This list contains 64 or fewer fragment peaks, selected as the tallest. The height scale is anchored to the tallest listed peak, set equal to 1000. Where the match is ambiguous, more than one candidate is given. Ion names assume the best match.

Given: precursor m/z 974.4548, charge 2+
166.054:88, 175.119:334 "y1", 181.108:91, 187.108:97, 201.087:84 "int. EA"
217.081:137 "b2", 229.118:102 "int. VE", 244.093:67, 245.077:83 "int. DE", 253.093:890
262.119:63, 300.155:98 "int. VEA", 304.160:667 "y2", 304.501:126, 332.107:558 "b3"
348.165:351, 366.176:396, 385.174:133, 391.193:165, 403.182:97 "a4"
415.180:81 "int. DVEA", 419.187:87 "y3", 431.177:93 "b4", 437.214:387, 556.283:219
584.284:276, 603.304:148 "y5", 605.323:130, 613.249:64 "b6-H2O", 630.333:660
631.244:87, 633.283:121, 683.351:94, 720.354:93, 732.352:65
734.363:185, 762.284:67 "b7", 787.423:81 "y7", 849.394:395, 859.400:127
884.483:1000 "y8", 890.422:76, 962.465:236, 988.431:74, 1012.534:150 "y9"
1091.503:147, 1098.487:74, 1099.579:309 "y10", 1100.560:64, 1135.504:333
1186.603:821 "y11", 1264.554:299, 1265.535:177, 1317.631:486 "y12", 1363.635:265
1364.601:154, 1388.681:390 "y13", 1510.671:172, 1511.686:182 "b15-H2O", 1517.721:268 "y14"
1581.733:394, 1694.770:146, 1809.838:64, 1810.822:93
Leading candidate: TDDVEAMSSQPALALDER
Assignment confidence: 0.99
Other contenders: nothing close
Mods: none | Elemental formula: C79H130N22O33S | Calculated mass: 1946.8891 Da | Backbone bonds with an ion: 14 of 17 | From protein: Microtubule-associated protein 1B (MAP1B, P46821) | Neutral mass: 1946.895 Da | Residues the ladder does not order: T1-D2, A12-L13, A14-L15

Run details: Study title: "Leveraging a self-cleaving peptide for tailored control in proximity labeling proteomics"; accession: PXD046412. The sample was prepared from Homo sapiens. Experimental condition: material: cells; extract: streptavidin pull-down of biotinylated proteins. The sample was digested using trypsin. Spectra from Q Exactive HF. The peak lists were processed by MaxQuant, which moves fragments of known charge to their 1+ m/z.